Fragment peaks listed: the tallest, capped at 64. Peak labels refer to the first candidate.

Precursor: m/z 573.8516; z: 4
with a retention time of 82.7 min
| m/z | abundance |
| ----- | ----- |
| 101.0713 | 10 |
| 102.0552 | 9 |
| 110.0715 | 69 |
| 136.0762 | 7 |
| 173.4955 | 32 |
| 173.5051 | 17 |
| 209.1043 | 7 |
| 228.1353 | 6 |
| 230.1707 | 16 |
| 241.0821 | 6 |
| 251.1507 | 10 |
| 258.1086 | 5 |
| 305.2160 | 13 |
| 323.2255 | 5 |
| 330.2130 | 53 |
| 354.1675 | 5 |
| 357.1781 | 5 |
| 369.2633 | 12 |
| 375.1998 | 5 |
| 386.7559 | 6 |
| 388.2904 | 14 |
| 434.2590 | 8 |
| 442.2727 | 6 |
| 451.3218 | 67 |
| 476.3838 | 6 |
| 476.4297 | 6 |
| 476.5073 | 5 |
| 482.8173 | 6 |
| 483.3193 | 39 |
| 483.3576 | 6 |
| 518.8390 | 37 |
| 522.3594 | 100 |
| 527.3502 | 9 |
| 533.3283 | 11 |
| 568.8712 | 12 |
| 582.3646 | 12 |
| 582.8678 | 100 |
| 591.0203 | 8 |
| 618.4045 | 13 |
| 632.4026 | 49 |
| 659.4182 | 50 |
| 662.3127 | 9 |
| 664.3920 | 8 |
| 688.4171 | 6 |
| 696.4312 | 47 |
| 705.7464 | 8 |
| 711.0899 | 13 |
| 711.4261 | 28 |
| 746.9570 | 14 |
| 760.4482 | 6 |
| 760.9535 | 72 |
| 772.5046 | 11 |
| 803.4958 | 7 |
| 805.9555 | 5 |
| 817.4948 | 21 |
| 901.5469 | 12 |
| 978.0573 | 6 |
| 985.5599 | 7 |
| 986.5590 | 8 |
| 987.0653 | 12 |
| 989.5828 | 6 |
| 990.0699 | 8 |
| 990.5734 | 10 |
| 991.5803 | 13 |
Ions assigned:
mz,ion
451.3218,y1 +K(tmtpro)
522.3594,y2 +A
659.4182,y3 +H
330.2130,y3^2
772.5046,y4 +L
386.7559,y4^2
901.5469,y5 +E
664.3920,y9^2
369.2633,b1^2 +(tmtpro)-K(tmtpro)
483.3193,b3^2 +LD
518.8390,b4^2 +A
582.8678,b5^2 +Q
632.4026,b6^2 +V
696.4312,b7^2 +Q
760.9535,b8^2 +E
817.4948,b9^2 +L
591.0203,b10^3 +H
442.2727,y5-H2O^2
209.1043,internal HA
228.1353,internal QV
251.1507,internal LH
258.1086,internal QE
357.1781,internal VQE
101.0713,imm(Q)
102.0552,imm(E)
110.0715,imm(H)
305.2160,tag ion
Leading candidate: (tmtpro)-K(tmtpro)LDAQVQELHAK(tmtpro)
P(correct): 0.99
Modified residues: a TMTpro tag on the N-terminus, a TMTpro tag on K1 and a TMTpro tag on K12
Chemical formula: C84[13C]21H177N21[15N]6O28
Error: -0.4 ppm
Share of listed intensity explained: 69%
Protein: Myosin-10 (Myh10, Q61879)
Protein positions: 1256-1267
Observed mass: 2291.377 Da
Stretches of unproven order: L2-D3

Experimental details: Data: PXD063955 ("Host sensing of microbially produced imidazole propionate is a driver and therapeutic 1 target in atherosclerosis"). Species of origin: Mus musculus. The proteins were cleaved with trypsin. The instrument was Orbitrap Fusion, and the fragmentation method was HCD.